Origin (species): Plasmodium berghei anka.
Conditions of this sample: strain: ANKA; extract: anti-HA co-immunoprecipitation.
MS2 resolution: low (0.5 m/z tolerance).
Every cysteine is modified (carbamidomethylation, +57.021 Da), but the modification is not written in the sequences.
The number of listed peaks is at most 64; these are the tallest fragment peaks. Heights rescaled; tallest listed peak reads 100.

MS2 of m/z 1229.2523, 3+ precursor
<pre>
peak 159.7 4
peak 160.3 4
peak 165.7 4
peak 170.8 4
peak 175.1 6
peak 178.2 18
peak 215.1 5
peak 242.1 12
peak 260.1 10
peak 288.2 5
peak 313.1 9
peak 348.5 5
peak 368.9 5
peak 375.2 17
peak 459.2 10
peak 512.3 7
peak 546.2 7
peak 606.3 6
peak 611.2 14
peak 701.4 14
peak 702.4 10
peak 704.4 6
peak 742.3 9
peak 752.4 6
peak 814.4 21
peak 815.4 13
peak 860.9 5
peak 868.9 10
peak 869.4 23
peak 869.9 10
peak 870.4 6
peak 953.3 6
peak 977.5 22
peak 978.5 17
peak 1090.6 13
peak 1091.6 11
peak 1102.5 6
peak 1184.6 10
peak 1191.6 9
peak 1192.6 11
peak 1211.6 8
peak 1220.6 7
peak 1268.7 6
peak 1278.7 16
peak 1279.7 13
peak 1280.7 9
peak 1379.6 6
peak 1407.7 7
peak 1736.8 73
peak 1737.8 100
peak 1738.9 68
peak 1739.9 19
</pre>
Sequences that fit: unidentified
Neutral mass: 3684.735 Da